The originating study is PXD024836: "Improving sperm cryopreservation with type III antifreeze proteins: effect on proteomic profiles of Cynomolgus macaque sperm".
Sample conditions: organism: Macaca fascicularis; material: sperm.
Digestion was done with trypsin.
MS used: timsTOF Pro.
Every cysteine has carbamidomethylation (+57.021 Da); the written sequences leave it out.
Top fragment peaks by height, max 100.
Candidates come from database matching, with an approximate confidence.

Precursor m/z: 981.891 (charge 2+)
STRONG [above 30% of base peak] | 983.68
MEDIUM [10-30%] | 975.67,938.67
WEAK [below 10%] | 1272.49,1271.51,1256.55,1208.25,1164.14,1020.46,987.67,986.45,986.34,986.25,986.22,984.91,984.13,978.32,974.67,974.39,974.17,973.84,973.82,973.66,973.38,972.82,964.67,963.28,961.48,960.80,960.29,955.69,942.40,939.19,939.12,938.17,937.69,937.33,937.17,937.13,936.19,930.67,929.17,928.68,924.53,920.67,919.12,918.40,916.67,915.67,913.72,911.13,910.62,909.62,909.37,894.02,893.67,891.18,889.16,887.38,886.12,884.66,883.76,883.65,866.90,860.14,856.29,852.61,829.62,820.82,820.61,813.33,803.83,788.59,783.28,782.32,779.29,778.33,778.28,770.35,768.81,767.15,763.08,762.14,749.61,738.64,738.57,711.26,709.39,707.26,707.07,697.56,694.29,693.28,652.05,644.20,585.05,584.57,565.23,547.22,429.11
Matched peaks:
803.83 → y13^2
778.28 → y6
565.23 → b6
973.38 → parent-17^2
1256.55 → b12
693.28 → b7
Rank 1: PSGDAHQSEYIAPCDCR
Posterior probability: 55%
Precursor neutral mass: 1961.767 Da